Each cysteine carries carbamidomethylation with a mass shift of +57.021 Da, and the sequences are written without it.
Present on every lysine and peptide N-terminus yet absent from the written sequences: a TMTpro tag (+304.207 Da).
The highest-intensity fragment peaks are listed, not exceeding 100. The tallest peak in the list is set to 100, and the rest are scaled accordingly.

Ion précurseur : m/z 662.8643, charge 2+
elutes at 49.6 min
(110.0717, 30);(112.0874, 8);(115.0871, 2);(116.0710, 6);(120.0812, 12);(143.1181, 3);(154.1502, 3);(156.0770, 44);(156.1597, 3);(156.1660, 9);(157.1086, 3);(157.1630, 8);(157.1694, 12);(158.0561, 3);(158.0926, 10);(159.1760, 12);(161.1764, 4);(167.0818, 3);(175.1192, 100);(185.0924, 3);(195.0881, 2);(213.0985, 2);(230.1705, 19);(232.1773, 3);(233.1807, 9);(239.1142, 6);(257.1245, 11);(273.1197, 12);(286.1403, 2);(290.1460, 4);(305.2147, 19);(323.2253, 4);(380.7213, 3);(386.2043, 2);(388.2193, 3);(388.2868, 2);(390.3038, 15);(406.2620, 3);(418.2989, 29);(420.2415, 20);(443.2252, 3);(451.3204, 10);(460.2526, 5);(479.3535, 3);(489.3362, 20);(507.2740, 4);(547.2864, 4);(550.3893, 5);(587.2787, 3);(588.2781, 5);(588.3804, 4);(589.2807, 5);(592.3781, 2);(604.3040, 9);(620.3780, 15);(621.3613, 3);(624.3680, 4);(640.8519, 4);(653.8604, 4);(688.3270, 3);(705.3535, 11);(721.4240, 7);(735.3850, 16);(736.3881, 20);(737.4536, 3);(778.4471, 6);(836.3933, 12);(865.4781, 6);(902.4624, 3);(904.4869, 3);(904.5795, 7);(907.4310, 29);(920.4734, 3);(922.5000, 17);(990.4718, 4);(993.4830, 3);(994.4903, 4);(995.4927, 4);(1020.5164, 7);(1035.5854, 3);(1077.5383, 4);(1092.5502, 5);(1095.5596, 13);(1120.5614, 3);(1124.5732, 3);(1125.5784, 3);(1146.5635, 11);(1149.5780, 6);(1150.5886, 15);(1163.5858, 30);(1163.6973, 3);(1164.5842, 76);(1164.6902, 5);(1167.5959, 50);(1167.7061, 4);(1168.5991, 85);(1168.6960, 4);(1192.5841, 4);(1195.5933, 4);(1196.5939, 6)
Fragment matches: 175.1192: y1 +R, 290.1460: y2 +D, 460.2526: y4 +GI, 547.2864: y5 +S, 604.3040: y6 +G, 705.3535: y7 +T, 836.3933: y8 +M, 907.4310: y9 +A, 418.2989: b1 +L, 489.3362: b2 +A, 620.3780: b3 +M, 721.4240: b4 +T, 778.4471: b5 +G, 865.4781: b6 +S, 922.5000: b7 +G, 1035.5854: b8 +I, 157.1086: y1-H2O, 158.0926: y1-NH3, 273.1197: y2-NH3, 386.2043: y3-NH3, 443.2252: y4-NH3, 587.2787: y6-NH3, 688.3270: y7-NH3, 904.4869: b7-H2O, 390.3038: a1, 592.3781: a3, 653.8604: precursor-H2O++, 286.1403: internal GID, 112.0874: immonium R-NH3, 305.2147: whole tag
Proposed peptide: LAMTGSGIDR - 99%
Theoretical neutral mass: 1323.7141 Da; Backbone bonds with an ion: 9 of 9; Observed mass: 1323.714 Da

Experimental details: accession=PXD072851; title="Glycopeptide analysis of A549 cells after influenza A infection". Sample details: organism: Homo sapiens; influenza A virus; strain: A549; material: cells; fraction: F13. Digested with trypsin. Dissociation method: HCD.